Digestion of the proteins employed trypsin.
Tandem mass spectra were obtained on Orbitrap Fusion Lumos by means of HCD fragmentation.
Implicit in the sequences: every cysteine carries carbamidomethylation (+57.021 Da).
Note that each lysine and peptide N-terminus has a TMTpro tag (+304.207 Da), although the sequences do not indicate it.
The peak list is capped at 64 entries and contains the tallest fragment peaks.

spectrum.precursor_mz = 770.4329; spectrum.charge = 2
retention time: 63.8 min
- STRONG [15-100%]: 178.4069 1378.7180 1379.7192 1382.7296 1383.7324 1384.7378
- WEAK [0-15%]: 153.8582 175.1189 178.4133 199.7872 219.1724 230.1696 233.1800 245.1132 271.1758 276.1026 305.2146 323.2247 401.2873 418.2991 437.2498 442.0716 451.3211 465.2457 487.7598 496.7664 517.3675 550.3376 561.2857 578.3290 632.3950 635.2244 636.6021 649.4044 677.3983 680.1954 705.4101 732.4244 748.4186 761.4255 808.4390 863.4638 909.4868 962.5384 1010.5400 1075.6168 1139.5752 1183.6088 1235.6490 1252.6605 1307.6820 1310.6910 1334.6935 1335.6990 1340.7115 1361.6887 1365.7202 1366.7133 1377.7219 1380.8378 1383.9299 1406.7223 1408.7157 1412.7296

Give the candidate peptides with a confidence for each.
1. CLVMTTEILR 99%

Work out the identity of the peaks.
y1 at 175.12 | b7 at 1139.58 | b3 at 677.40 | b1 at 465.25 | y9 at 1075.62 | y3 at 401.29 | y8 at 962.54 | b2 at 578.33 | y7 at 863.46 | b5 at 909.49 | b4 at 808.44 | b8 at 1252.66 | y2-NH3 at 271.18 | y6 at 732.42 | b6 at 1010.54 | a1 at 437.25 | precursor-H2O^2 at 761.43 | a2 at 550.34 | whole tag at 305.21 | a3 at 649.40

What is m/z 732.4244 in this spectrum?
The peak at m/z 732.4244 comes from y6, that is, the last 6 residues (TTEILR), charge 1+.

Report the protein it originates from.
Exosome RNA helicase MTR4 (MTREX, P42285), residues 224 to 233.